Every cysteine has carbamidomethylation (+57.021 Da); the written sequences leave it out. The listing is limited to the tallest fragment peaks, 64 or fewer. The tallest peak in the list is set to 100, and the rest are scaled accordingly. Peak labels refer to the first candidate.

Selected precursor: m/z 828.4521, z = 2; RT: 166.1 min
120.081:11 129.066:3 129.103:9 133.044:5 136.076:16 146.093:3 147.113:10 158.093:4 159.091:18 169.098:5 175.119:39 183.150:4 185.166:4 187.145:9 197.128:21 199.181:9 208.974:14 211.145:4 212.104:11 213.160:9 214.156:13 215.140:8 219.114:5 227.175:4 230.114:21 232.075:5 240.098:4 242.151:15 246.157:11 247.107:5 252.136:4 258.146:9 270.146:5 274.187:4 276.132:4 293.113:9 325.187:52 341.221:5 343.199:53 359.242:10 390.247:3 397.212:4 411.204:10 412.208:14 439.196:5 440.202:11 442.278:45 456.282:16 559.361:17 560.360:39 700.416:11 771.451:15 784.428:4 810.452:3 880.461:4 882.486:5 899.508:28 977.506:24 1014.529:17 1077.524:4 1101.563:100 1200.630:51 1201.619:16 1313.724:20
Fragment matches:
175.119,y1
246.157,y2
359.242,y3
700.416,y6
771.451,y7
899.508,y8
1014.529,y9
1101.563,y10
1200.630,y11
1313.724,y12
215.140,b2
343.199,b3
456.282,b4
158.093,y1-NH3
882.486,y8-NH3
197.128,b2-H2O
325.187,b3-H2O
187.145,a2
185.166,int. LV-CO
212.104,int. TQ-H2O
213.160,int. LV
214.156,int. QL-CO
230.114,int. TQ
242.151,int. QL
341.221,int. QLV
Match: ITQLVSDQANQVLAR [confident, 99%]
Elemental formula: C70H122N22O24; Monoisotopic mass: 1654.9002 Da; Error: -6.4 ppm; Intensity explained: 60%; From protein: Kinesin motor domain-containing protein (KIF21A, A0ABI7Y9R2); Residues: 453-467; Measured neutral mass: 1654.890 Da

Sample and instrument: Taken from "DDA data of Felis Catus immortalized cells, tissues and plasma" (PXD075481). Sample organism: Felis catus. Recorded for this sample: material: brain tissue; health: healthy. The protease here was trypsin. Instrument = Q Exactive HF; fragmentation = HCD.